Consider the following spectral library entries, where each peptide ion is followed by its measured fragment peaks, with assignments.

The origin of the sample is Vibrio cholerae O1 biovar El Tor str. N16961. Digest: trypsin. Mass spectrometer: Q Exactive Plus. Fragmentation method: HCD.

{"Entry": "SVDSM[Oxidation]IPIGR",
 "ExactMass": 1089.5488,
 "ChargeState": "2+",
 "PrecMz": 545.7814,
 "x": [101.071, 104.053, 110.071, 120.080, 129.065, 129.102, 130.086, 136.075, 141.102, 147.112, 155.081, 157.133, 159.076, 159.091, 159.112, 175.118, 183.112, 183.148, 185.128, 185.164, 187.107, 187.143, 199.180, 200.139, 201.122, 215.138, 218.149, 226.117, 228.134, 230.113, 232.140, 234.144, 237.123, 244.164, 302.132, 320.159, 328.222, 331.233, 350.101, 399.260, 414.271, 426.196, 433.243, 442.275, 448.213, 555.358, 563.240, 588.303, 641.426, 676.319, 693.302, 702.387, 725.427, 732.338, 754.517, 763.408, 789.422, 840.454, 845.418, 862.423, 904.452, 907.480, 960.446, 976.493],
 "rel_int": [19, 11, 10, 33, 10, 86, 25, 59, 10, 54, 9, 11, 10, 21, 100, 46, 13, 9, 11, 9, 38, 53, 10, 14, 32, 77, 66, 27, 13, 10, 10, 13, 20, 13, 13, 17, 65, 91, 10, 18, 16, 11, 27, 92, 16, 23, 20, 23, 12, 34, 10, 10, 18, 20, 9, 11, 19, 49, 10, 9, 58, 10, 9, 15],
 "annotation": ["", "Imm-M", "", "", "", "", "", "", "", "", "", "", "", "", "a2", "y1", "", "", "", "", "b2", "", "", "", "", "", "", "", "", "", "y2", "", "", "", "b3", "", "", "", "DSM[Oxidation] internal", "", "", "", "", "y4", "", "y5", "", "", "", "", "", "y6", "y7-CH4SO", "", "", "", "y7", "y8-CH4SO", "", "", "y8", "", "", ""]}
Assignment confidence: 0.99

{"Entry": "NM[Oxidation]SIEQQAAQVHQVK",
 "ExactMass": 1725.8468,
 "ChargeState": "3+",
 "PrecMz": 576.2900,
 "x": [101.071, 102.055, 110.071, 120.081, 129.066, 129.102, 130.086, 136.075, 147.112, 170.092, 173.128, 175.119, 181.060, 182.068, 198.087, 200.103, 201.123, 209.056, 221.128, 226.119, 229.117, 240.097, 245.058, 246.180, 249.123, 258.107, 262.085, 266.125, 331.105, 349.116, 357.211, 358.141, 365.192, 368.155, 374.238, 444.188, 462.199, 511.298, 543.309, 560.302, 591.242, 610.365, 615.812, 624.324, 633.334, 635.319, 663.355, 674.382, 675.389, 676.380, 689.875, 702.372, 721.401, 734.397, 738.426, 744.417, 774.449, 809.461, 880.497, 907.481, 921.522, 922.526, 991.526, 1008.557],
 "rel_int": [56, 16, 20, 42, 20, 61, 23, 22, 41, 39, 47, 16, 85, 17, 19, 14, 56, 14, 51, 15, 31, 41, 16, 20, 18, 16, 65, 19, 24, 15, 16, 16, 19, 21, 30, 26, 14, 77, 14, 30, 29, 52, 14, 18, 19, 25, 19, 16, 22, 15, 21, 17, 23, 20, 52, 21, 15, 100, 77, 37, 17, 35, 22, 28],
 "annotation": ["Imm-Q", "Imm-E", "Imm-H", "", "", "y1-H2O", "y1-NH3", "", "y1", "", "SI-CO internal", "", "", "", "b2-CH4SO", "QA internal", "SI internal", "", "", "", "", "EQ-H2O internal", "b2-NH3", "y2", "", "EQ internal", "b2", "HQ internal", "b3-H2O", "b3", "y3-NH3", "", "QVH internal", "", "y3", "b4-H2O", "b4", "y4", "", "y10-NH3(2+)", "b5", "y5", "", "y11-H2O(2+)", "y11(2+)", "", "", "", "", "", "y12(2+)", "", "y6-NH3", "", "y6", "", "", "y7", "y8", "", "", "", "y9-NH3", "y9"]}
Assignment confidence: 0.99

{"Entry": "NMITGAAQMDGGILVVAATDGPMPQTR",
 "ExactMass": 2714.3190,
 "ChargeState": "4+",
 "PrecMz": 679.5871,
 "x": [101.071, 104.053, 110.071, 120.081, 129.102, 136.075, 143.081, 155.082, 170.092, 171.112, 175.118, 185.165, 200.102, 211.143, 213.160, 218.094, 230.104, 246.090, 251.142, 276.167, 301.149, 310.209, 359.174, 460.223, 469.270, 484.244, 501.277, 503.298, 520.332, 588.281, 599.063, 642.297, 659.312, 681.287, 729.372, 786.389, 901.415, 1002.459, 1004.454, 1073.493, 1126.524, 1144.529, 1147.475, 1243.594, 1260.586, 2358.126],
 "rel_int": [9, 22, 6, 17, 5, 5, 5, 4, 29, 7, 6, 6, 6, 9, 9, 20, 5, 33, 10, 5, 5, 6, 24, 9, 6, 7, 100, 9, 9, 24, 30, 6, 8, 6, 51, 83, 40, 24, 9, 16, 8, 23, 7, 21, 6, 7],
 "annotation": ["Imm-Q", "Imm-M", "", "", "", "", "AA internal", "GP internal", "", "GI internal", "y1", "LV-CO internal", "AQ internal", "", "LV internal", "a2", "", "b2", "y4(2+)", "y2", "TGAA internal", "", "b3", "b4", "", "y4-NH3", "y4", "", "", "b6", "", "b7-NH3", "b7", "", "y6", "y7", "y8", "y9", "", "y10", "y11-H2O", "y11", "b12", "y12", "b13", ""]}
Assignment confidence: 0.99